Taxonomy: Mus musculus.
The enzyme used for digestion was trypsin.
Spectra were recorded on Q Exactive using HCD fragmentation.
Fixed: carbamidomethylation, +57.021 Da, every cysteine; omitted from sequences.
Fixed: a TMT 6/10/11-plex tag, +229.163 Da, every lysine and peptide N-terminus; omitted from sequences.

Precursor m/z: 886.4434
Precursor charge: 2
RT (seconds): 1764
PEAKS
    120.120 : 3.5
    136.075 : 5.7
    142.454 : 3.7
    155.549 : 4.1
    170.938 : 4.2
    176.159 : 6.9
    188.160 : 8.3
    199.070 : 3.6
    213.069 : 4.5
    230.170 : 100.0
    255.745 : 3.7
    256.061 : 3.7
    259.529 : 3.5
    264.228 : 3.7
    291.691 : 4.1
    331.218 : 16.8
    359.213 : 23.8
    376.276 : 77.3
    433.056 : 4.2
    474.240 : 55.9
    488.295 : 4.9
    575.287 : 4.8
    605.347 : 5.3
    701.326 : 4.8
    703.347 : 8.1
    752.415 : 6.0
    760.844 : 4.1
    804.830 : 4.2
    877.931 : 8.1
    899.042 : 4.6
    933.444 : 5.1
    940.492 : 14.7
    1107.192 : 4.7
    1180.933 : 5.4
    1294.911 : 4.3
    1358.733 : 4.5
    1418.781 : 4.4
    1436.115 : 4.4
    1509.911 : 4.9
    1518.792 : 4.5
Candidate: EDTQETSFNDK
Estimated probability: 99%
Chemical formula: C69[13C]8H120N16[15N]2O29 | Theoretical neutral mass: 1770.8678 Da | Explained intensity: 72% | Bond coverage: 9 of 10 | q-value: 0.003 | Protein's organism: Mus musculus | Precursor neutral mass: 1770.872 Da | Order not fixed by the main ion series: N9-D10
Marked peaks: intact tag = 230.17, a1 = 331.22, b1 = 359.21, y1 = 376.28, b2 = 474.24, b3 = 575.29, y3 = 605.35, b4 = 703.35, y4 = 752.42, p-NH3^2 = 877.93, b6 = 933.44, y6 = 940.49